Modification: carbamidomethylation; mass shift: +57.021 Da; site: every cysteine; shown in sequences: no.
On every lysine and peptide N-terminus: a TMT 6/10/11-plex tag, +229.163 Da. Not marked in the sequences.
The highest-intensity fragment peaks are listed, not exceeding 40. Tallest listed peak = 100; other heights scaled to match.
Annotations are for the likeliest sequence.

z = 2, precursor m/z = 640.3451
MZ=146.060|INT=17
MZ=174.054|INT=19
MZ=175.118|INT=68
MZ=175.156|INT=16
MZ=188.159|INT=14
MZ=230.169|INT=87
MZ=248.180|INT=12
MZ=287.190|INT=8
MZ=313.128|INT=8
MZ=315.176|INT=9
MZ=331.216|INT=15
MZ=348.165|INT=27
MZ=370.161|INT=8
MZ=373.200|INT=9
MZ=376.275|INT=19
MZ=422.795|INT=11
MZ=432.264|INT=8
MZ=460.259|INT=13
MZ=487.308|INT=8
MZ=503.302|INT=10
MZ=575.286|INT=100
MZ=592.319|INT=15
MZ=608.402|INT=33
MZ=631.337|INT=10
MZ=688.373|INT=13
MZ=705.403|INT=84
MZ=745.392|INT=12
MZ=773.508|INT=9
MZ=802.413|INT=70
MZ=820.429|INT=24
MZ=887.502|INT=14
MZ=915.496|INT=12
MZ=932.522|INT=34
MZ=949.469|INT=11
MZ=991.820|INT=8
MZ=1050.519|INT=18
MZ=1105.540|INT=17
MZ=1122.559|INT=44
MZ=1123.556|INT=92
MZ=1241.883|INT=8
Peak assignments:
m/z 175.118: y1+ +R
m/z 592.319: y5+
m/z 705.403: y6+ +I
m/z 820.429: y7+ +D
m/z 949.469: y8+ +E
m/z 331.216: b1+ +T
m/z 460.259: b2+ +E
m/z 575.286: b3+ +D
m/z 688.373: b4+ +I
m/z 745.392: b5+ +G
m/z 802.413: b6+ +G
m/z 915.496: b7+ +L
m/z 348.165: y2-NH3+
m/z 432.264: a2+
m/z 887.502: a7+
m/z 631.337: precursor-H2O++
m/z 230.169: intact tag
Sequences that fit:
1. TEDIGGLW[+3.9949]R, probability 0.90
Chemical formula: C53[13C]4H91N14[15N]O18; Precursor error: -1.1 ppm; Intensity explained: 57%; Cleavages seen: 8 of 8; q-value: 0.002; Protein: Dimethylaniline monooxygenase [N-oxide-forming] 2 (Fmo2, Q8K2I3); Observed mass: 1278.676 Da

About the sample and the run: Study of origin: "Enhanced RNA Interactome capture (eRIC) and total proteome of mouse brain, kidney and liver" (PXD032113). Sample: Mus musculus. Ex vivo enhanced RNA interactome capture (eRIC) was used to define the RNA-bound proteomes of mouse brain, kidney and liver, comparing UV-crosslinked organ cryosections with non-crosslinked controls and with the total proteome input. Sample conditions: strain: C57BL/6J; genotype: wild type. For digestion, trypsin was used. MS used: Orbitrap Fusion Lumos.